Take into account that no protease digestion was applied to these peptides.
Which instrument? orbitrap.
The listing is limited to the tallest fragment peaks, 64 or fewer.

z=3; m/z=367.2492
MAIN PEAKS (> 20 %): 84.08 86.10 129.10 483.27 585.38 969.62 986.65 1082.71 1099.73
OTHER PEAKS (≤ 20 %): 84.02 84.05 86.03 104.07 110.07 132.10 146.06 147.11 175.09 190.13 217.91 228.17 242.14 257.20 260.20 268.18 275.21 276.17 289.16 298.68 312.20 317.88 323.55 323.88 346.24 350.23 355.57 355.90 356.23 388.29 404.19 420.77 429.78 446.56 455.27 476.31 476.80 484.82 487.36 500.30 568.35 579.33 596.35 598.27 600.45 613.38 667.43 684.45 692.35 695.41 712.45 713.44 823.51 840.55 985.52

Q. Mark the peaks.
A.
84.05 → Q-NH3 immonium
84.08 → K-NH3 immonium
86.10 → L/I immonium
132.10 → y1
242.14 → b4-NH3²⁺
260.20 → y2
268.18 → b2-NH3
298.68 → b5-NH3²⁺
388.29 → y3
420.77 → b7²⁺
476.31 → b8-NH3²⁺
483.27 → b4-NH3
484.82 → b8²⁺
487.36 → y4
500.30 → b4
585.38 → a5
596.35 → b5-NH3
600.45 → y5
613.38 → b5
684.45 → a6
695.41 → b6-NH3
712.45 → b6
823.51 → b7-NH3
840.55 → b7
1099.73 → parent

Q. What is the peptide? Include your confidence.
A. KRSQLVKKL
Certainty: almost certain, 99%

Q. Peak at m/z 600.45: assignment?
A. m/z 600.45 is assigned as y5, that is, the last 5 residues (LVKKL), charge 1+.